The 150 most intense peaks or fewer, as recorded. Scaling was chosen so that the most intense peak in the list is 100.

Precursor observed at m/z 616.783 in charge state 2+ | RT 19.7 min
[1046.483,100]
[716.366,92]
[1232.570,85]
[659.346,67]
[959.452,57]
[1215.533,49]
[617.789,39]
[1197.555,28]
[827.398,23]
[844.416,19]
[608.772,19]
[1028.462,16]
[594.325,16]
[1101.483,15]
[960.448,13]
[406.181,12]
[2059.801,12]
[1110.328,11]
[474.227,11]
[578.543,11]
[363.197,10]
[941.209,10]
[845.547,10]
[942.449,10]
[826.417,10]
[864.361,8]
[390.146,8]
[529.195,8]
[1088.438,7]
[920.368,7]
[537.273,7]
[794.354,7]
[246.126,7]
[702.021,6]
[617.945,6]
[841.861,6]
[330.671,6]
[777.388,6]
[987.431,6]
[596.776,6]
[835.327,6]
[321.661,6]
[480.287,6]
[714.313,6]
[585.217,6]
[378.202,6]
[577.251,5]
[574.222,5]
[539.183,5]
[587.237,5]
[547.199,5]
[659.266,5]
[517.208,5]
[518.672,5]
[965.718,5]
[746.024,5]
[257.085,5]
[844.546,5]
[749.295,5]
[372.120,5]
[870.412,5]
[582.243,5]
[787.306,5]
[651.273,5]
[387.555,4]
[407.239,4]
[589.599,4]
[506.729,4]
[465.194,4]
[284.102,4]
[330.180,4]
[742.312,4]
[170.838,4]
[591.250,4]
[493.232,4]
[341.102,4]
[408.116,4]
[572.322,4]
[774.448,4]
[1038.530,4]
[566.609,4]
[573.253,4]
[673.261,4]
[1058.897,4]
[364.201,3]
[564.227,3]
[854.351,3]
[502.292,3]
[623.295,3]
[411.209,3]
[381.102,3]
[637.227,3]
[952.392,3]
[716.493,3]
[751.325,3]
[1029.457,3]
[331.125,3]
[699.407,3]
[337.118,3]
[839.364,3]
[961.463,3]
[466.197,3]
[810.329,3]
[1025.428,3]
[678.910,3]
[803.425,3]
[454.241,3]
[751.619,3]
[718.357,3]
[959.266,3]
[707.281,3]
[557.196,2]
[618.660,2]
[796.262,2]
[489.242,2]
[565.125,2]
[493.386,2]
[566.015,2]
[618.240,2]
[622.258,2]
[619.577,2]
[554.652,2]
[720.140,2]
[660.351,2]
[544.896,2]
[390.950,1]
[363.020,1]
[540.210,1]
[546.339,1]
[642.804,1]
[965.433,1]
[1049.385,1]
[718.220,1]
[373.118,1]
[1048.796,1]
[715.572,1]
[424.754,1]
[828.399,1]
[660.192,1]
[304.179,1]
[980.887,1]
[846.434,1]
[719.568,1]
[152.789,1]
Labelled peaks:
* 246.126 = a2+
* 321.661 = y6-NH3++
* 330.180 = y6++
* 331.125 = int SDQ
* 363.197 = y3+
* 364.201 = y3+ M+1
* 474.227 = y4-NH3+
* 517.208 = b4+
* 557.196 = b5-NH3+
* 574.222 = b5+
* 659.346 = y6+
* 660.351 = y6+ M+1
* 714.313 = a7+
* 716.366 = y7+
* 742.312 = b7+
* 826.417 = y8-H2O+
* 827.398 = y8-NH3+
* 828.399 = y8-NH3+ M+1
* 844.416 = y8+
* 959.452 = y9+
* 960.448 = y9+ M+1
* 1028.462 = y10-H2O+
* 1029.457 = y10-H2O+ M+1
* 1046.483 = y10+
Best match: WSDQGPAQTSR
Confidence: near certain, 99%
PTMs: none
Theoretical neutral mass: 1231.5582 Da
Backbone bonds with an ion: 7 of 10
Protein match: 182 kDa tankyrase-1-binding protein (TNKS1BP1, Q9C0C2)
Position in protein: 1532-1542
Order taken from the database: P6-A7, T9-R11

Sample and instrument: Species: Homo sapiens. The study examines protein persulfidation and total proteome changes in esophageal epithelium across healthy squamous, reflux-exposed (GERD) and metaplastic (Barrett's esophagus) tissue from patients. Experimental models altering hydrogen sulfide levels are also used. Conditions of this sample: material: esophageal biopsy. The proteins had been digested by trypsin. Measured on timsTOF Pro 2.